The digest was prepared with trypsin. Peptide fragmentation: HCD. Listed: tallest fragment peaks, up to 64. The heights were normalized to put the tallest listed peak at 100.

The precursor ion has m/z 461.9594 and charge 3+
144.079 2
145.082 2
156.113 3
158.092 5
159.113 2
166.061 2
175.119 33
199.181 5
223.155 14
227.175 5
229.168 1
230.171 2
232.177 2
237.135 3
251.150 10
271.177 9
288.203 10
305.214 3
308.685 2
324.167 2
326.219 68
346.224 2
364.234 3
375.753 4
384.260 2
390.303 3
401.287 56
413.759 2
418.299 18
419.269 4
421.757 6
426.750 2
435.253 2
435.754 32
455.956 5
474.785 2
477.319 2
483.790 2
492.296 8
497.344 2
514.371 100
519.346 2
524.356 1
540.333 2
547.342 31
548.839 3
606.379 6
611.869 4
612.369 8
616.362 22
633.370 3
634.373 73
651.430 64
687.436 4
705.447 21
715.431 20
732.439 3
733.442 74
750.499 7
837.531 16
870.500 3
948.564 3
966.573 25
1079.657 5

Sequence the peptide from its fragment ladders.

Precursor at m/z 461.9594 and 3+, hence neutral mass 1382.856 Da.

y ions: C-terminus first, starting mass water plus a proton (19.018):
y1 175.119: +156.101 = R
y2 288.203: +113.084 = L/I
y3 401.287: +113.084 = L/I
y4 514.371: +113.084 = L/I
y5 651.430: +137.059 = H
y6 750.499: +99.069 = V
y7 837.531: +87.032 = S
y8 966.573: +129.042 = E
Intact peptide (MH+) less the final y ion: 417.29 = L/I with the terminal +304.21

b series, reading in from the N-terminus, initial value a proton (1.007):
b1 418.299: +417.292 = L/I with the terminal +304.21
b2 547.342: +129.043 = E
b3 634.373: +87.031 = S
b4 733.442: +99.069 = V
b5 870.500: +137.058 = H

The matched peptide reads [TMTpro]-LESVHIILR and has a calculated mass of 1382.857 Da. Telling L from I takes more than these masses.

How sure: high
Assignments:
158.092 → y1-NH3
175.119 → y1
199.181 → int(II-CO)
223.155 → int(HI-CO)
227.175 → int(II)
237.135 → int(VH)
251.150 → int(HI)
271.177 → y2-NH3
288.203 → y2
305.214 → cleaved tag
324.167 → int(SVH)
326.219 → y5++
364.234 → int(HII)
375.753 → y6++
384.260 → y3-NH3
390.303 → a1
401.287 → y3
418.299 → b1
419.269 → y7++
426.750 → b5-H2O++
435.754 → b5++
455.956 → precursor-H2O+++
474.785 → y8-H2O++
477.319 → int(HIIL)
483.790 → y8++
492.296 → b6++
497.344 → y4-NH3
514.371 → y4
519.346 → a2
547.342 → b2
548.839 → b7++
606.379 → a3
616.362 → b3-H2O
634.373 → b3
651.430 → y5
705.447 → a4
715.431 → b4-H2O
733.442 → b4
750.499 → y6
837.531 → y7
870.500 → b5
948.564 → y8-H2O
966.573 → y8